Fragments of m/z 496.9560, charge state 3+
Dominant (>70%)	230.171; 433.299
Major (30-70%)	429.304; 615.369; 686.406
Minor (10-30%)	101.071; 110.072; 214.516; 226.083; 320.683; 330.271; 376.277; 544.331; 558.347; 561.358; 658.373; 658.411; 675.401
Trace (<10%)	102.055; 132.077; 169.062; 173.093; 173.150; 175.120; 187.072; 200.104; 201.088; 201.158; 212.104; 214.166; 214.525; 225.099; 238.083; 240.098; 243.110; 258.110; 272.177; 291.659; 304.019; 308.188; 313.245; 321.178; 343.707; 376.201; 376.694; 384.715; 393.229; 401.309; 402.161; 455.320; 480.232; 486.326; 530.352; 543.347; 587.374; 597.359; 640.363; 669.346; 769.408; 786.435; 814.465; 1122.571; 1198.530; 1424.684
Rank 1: K(tmt)AEGAQNQGK(tmt) (almost certain)
Modifications: a TMT 6/10/11-plex tag on K1 and a TMT 6/10/11-plex tag on K10 | Theoretical neutral mass: 1487.8462 Da | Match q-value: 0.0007 | From protein: Ribosome-binding protein 1 (RRBP1, Q9P2E9) | Order not fixed by the main ion series: K1-A2
Labelled peaks:
433.299: y2
230.171: whole tag
429.304: b2
615.369: b4
686.406: b5
658.411: a5
376.277: y1
675.401: y4
558.347: b3
561.358: y3
544.331: y3-NH3
101.071: imm Q
330.271: a1
658.373: y4-NH3
102.055: imm E
308.188: b4++
530.352: a3
786.435: y5-NH3
187.072: internal EG
597.359: b4-H2O
200.104: internal AQ
243.110: internal QN
401.309: a2
814.465: b6
258.110: internal AEG
201.088: internal AE
169.062: internal EG-H2O
343.707: b5++
587.374: a4
173.093: internal AE-CO
240.098: internal AEG-H2O
543.347: y3-H2O

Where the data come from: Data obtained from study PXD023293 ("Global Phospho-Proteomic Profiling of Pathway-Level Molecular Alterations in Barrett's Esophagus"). Material from Homo sapiens was analysed. Recorded for this sample: material: esophageal biopsy; multiplexed: Barrett's esophagus, paired adjacent normal and non-Barrett's control biopsies. The proteins were cleaved with trypsin. Instrument for these spectra: Q Exactive HF-X. Processing: isotope clusters collapsed and converted to charge 1; other peaks left as measured.